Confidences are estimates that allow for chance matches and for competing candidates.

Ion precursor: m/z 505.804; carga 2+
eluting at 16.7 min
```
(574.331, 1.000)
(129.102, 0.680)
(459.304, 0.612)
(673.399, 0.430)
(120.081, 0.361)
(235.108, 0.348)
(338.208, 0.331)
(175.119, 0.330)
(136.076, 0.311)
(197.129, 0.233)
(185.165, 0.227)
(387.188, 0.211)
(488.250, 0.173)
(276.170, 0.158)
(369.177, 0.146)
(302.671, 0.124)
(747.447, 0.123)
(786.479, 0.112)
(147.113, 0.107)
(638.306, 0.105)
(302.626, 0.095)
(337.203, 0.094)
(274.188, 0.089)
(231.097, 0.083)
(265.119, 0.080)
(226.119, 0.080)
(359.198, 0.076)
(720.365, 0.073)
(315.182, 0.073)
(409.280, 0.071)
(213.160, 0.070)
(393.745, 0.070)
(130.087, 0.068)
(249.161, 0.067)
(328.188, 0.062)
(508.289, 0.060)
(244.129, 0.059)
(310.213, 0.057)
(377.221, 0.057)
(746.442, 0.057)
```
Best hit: [Gln->pyro-Glu]-QILVDGKVR - 0.99
PTMs: cyclisation to pyroglutamate on the N-terminus | Chemical formula: C45H79N13O13 | Theoretical neutral mass: 1009.5920 Da | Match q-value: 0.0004 | Protein match: 40S ribosomal protein S4 (LOC100846406, I1HLR2) | Protein's organism: Brachypodium distachyon | Precursor neutral mass: 1009.593 Da | Stretches of unproven order: Q1-I2, G6-K7
Peaks accounted for: 175.119: y1; 274.188: y2; 459.304: y4; 574.331: y5; 673.399: y6; 337.203: y6²⁺; 786.479: y7; 393.745: y7²⁺; 338.208: b3; 197.129: a2; 310.213: a3; 185.165: internal-LV-CO; 213.160: internal-LV; 328.188: internal-LVD

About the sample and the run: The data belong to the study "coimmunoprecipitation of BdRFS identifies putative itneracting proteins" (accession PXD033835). Taxonomy: Brachypodium distachyon. Conditions of this sample: material: leaf; health: healthy; extract: co-immunoprecipitation eluate, in-gel trypsin digest. Digestion was done with trypsin. Tandem mass spectra were obtained on Q Exactive HF by means of HCD fragmentation.